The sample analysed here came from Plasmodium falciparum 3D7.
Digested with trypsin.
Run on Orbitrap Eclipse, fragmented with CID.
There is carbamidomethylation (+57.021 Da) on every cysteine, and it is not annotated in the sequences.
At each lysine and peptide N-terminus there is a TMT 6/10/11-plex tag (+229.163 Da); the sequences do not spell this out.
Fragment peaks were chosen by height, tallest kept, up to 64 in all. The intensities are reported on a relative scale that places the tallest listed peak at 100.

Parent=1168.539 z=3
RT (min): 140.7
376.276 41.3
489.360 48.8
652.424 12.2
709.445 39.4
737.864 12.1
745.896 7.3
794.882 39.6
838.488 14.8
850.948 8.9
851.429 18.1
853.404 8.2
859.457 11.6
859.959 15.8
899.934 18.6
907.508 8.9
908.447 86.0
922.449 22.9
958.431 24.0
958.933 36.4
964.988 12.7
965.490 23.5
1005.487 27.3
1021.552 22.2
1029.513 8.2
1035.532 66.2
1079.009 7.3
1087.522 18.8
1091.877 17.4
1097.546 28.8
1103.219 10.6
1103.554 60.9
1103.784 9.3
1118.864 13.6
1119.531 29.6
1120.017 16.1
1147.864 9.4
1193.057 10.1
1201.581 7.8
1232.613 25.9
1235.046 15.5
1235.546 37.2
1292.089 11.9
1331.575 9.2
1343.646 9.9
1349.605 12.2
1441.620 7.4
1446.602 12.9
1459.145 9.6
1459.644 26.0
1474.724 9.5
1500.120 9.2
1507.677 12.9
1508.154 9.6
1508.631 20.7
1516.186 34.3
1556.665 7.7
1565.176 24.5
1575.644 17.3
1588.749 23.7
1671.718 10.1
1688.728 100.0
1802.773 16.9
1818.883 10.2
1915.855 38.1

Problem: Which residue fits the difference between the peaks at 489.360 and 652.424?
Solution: Gap: 163.064 | Match: tyrosine (Y) | Residue mass: 163.063

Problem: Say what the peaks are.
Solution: y1 at 376.276, y2 at 489.360, y3 at 652.424, y4 at 709.445, y10++ at 737.864, y11-H3PO4++ at 745.896, y11++ at 794.882, y5 at 838.488, y12++ at 851.429, y13-H3PO4++ at 859.457, y13-H3PO4++ 13C at 859.959, y13-NH3++ at 899.934, y6-H3PO4 at 907.508, y13++ at 908.447, b6 at 922.449, y14++ at 964.988, y14++ 13C at 965.490, y6 at 1005.487, y7-H3PO4 at 1021.552, y15++ at 1029.513, b7 at 1035.532, y7 at 1119.531, y8 at 1232.613, y18++ at 1235.046, y18++ 13C at 1235.546, b9 at 1331.575, y9-NH3 at 1343.646, b10 at 1446.602, y10 at 1474.724, b11 at 1575.644, y11 at 1588.749, b12 at 1688.728, b13 at 1802.773, b14 at 1915.855

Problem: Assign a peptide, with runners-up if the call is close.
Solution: VDSNNYIS(+79.97)EDEININNQLNS(+79.97)EGYLK
Certainty: firm, 98%

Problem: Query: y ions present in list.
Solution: y1, y2, y3, y4, y5, y6, y7, y8, y10, y11, y12, y13, y14, y15 and y18.

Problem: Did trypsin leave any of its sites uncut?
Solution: Missed cleavages: none.

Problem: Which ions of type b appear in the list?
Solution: b6, b7, b9, b10, b11, b12, b13 and b14.

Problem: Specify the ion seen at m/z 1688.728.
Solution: At m/z 1688.728 the ion is b12, which denotes the first 12 residues (VDSNNYISEDEI), charge 1+.